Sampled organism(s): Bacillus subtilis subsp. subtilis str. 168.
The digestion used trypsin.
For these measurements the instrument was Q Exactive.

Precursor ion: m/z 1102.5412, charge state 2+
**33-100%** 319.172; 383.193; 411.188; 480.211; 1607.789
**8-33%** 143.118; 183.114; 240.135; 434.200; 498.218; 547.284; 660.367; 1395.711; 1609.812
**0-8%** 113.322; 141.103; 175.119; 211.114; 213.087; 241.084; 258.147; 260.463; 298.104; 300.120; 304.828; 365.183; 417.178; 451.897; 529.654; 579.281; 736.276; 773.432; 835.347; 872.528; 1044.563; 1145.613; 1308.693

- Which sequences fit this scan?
  (-17.03)-QEGISVPDSYTGDVILLDGSR (prob. 99%)

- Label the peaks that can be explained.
  y1: 175.12
a2: 213.09
int(GIS-H2O): 240.14
b2: 241.08
int(GIS): 258.15
b3: 298.10
int(PDS): 300.12
y3: 319.17
a4: 383.19
b4: 411.19
y4-NH3: 417.18
y4: 434.20
b5-H2O: 480.21
b5: 498.22
y5: 547.28
b6-H2O: 579.28
y6: 660.37
y8: 872.53
y10: 1044.56
y11: 1145.61
y12: 1308.69
y13: 1395.71
y15: 1607.79

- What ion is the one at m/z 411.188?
  The identity of the m/z 411.188 peak is b4: the first 4 residues (QEGI), charge 1+.

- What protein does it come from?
  Surfactin synthase subunit 1 (srfAA, P27206), residues 2649 to 2669; number of other genes with the same peptide: 1.

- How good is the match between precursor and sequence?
  The mass error is +1.5 ppm, as the calculated m/z is 1102.5395.

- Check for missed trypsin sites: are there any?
  Count: 0.